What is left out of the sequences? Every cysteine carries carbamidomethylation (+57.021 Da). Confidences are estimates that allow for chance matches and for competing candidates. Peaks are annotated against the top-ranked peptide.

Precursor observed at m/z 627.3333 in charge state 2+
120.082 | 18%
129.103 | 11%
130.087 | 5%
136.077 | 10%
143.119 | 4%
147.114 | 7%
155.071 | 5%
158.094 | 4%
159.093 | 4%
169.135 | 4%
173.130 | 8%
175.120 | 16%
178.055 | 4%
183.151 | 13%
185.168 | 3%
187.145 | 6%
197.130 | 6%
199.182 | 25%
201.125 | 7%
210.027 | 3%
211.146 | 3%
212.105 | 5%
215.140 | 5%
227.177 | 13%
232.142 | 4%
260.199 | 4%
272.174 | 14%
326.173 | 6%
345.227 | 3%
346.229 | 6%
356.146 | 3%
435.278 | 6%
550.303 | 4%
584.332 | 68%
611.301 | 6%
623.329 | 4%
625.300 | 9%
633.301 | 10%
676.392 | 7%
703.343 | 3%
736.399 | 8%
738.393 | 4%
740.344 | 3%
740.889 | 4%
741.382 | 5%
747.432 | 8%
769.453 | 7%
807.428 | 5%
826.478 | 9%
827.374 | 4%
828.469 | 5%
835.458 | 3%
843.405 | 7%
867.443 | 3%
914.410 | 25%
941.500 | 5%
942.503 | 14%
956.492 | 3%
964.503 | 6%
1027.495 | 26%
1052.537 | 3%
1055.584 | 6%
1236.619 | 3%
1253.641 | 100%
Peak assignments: y1 +R (175.120), y4 +LYC (611.301), y5 +E (740.344), y6 +S (827.374), y7 +S (914.410), y8 +L (1027.495), b2 +LL (227.177), y1-NH3 (158.094), a2 (199.182), immonium Y (136.077)
Call: LLLSSELYCR, 0.99
PTMs: only the fixed ones; Elemental formula: C55H92N14O17S; Calculated mass: 1252.6486 Da; Intensity explained: 22%; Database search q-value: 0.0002; From protein: Calmodulin-regulated spectrin-associated protein 1 (CAMSAP1, Q5T5Y3); Protein positions: 81-90; Species: Homo sapiens; Order not fixed by the main ion series: L7-C9

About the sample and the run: This one is from Homo sapiens. Sample details: strain: Jurkat clone E6-1; material: cells; medium: RPMI-1640 with 10% FBS. The digesting enzyme was trypsin. MS instrument: Q Exactive. Peaks come from MaxQuant's processed lists, in which most multiply charged fragments are given as 1+.